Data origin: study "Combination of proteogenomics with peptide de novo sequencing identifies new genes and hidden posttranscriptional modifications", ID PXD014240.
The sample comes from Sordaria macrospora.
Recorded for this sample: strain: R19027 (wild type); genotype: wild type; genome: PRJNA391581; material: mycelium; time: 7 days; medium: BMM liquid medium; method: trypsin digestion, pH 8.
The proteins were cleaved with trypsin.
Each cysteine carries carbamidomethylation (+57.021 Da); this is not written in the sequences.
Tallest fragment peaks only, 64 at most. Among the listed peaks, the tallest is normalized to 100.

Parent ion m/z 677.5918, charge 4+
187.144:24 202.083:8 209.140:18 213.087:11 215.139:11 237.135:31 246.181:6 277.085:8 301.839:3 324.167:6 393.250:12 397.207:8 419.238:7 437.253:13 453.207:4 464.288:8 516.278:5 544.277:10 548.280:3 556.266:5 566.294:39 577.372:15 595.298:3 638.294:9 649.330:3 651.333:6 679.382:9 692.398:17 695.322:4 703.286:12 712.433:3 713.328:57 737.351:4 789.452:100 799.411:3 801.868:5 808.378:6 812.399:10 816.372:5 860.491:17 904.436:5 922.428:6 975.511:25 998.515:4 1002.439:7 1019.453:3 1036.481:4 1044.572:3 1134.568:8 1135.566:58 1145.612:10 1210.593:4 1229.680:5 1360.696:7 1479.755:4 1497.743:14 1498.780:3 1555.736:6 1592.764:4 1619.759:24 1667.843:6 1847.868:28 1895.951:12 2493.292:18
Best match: HVSLEM[+15.9949]VNNAVHSQGLDAPDLAFVK [high, 99%]
Mods: oxidation on M6
Error: -2.0 ppm
Intensity explained: 66%
Organism: Sordaria macrospora
Neutral mass: 2706.338 Da
Identified fragments: a2 209.140, int PD 213.087, b2 237.135, y2 246.181, int EM[+15.9949] 277.085, b3 324.167, y3 393.250, int LDAP 397.207, b4-H2O 419.238, b4 437.253, y4 464.288, int PDLAF 544.277, b5-H2O 548.280, b10++ 556.266, b5 566.294, y5 577.372, b6-CH4SO 649.330, y6 692.398, b6-H2O 695.322, b6 713.328, y7 789.452, b15-NH3++ 801.868, b7 812.399, y8 860.491, y9 975.511, y11 1145.612, b11 1210.593, y13 1360.696, y14-H2O 1479.755, b15 1619.759, b17 1847.868, y18 1895.951